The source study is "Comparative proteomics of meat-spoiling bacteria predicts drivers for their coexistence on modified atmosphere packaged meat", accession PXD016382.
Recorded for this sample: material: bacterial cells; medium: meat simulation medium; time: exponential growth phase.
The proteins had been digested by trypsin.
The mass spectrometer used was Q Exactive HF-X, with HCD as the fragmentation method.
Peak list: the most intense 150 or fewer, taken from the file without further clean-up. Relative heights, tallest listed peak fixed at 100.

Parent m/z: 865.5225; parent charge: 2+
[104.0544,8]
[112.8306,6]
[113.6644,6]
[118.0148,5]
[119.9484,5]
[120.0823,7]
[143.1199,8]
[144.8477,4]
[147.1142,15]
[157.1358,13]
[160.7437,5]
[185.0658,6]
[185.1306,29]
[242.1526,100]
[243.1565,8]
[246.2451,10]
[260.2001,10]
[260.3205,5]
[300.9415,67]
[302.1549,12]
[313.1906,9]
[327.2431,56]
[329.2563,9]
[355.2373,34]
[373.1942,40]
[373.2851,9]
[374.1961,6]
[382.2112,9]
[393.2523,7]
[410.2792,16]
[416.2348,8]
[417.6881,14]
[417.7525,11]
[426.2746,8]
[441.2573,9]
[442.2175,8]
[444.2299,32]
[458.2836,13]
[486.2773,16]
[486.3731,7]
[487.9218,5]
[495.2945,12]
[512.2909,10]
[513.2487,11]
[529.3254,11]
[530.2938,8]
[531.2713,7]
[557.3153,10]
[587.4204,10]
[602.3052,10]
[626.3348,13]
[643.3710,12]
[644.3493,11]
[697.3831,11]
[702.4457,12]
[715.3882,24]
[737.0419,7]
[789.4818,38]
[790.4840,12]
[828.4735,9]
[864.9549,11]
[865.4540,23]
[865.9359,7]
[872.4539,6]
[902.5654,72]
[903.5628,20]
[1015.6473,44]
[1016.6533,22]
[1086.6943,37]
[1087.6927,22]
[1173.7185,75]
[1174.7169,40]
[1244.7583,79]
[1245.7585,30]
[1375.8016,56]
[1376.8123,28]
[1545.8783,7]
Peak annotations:
147.1142	y1 +K
260.2001	y2 +L
373.2851	y3 +L
486.3731	y4 +L
587.4204	y5 +T
702.4457	y6 +D
789.4818	y7 +S
902.5654	y8 +I
1015.6473	y9 +I
1086.6943	y10 +A
1173.7185	y11 +S
1244.7583	y12 +A
1375.8016	y13 +M
185.1306	b2 +IA
242.1526	b3 +G
355.2373	b4 +L
486.2773	b5 +M
557.3153	b6 +A
644.3493	b7 +S
715.3882	b8 +A
828.4735	b9 +I
626.3348	b7-18
697.3831	b8-18
157.1358	a2
327.2431	a4
458.2836	a5
529.3254	a6
302.1549	int. GLM
373.1942	int. AGLM
104.0544	imm. M
243.1565	b3+i
374.1961	int. AGLM+i
790.4840	y7+i
903.5628	y8+i
1016.6533	y9+i
1087.6927	y10+i
1174.7169	y11+i
1245.7585	y12+i
1376.8123	y13+i
Match: IAGLMASAIISDTLLLK - confident
Mods: none
Mass error: +14.2 ppm
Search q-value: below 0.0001
Observed mass: 1729.030 Da